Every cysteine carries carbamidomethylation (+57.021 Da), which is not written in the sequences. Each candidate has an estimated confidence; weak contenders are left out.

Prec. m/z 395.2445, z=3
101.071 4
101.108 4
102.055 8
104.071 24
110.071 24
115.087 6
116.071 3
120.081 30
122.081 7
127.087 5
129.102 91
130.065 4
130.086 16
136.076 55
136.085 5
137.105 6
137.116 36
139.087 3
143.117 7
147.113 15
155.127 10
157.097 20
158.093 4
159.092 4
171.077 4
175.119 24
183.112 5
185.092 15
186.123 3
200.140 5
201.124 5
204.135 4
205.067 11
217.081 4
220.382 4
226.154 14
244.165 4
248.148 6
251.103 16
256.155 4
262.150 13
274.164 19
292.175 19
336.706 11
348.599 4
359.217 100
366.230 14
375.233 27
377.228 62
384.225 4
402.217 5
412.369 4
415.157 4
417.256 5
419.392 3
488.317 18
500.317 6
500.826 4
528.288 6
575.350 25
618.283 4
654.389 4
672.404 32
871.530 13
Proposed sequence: SPKAKPSLLSR
How sure: 99%
Modified residues: none
Elemental formula: C52H94N16O15
Precursor error: +2.7 ppm
Matched intensity: 26%
Taxon: Homo sapiens
Observed mass: 1182.712 Da
Residues whose order the peaks leave open: none
Fragment assignments:
y6 672.404
y3 375.233
y5 575.350
y1 175.119
b3^2+ 157.097
y4 488.317
b2 185.092
y10^3+ 366.230
y8 871.530
y2 262.150
y6^2+ 336.706
y9^2+ 500.317
b5-17^2+ 248.148
y6-18 654.389
y1-17 158.093
imm K 101.108
b4 384.225

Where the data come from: Origin (species): Homo sapiens. Experimental condition: material: breast tumour tissue (FFPE) spiked with super-SILAC mix. Enzyme used for proteolysis: trypsin. Fragmentation used: HCD.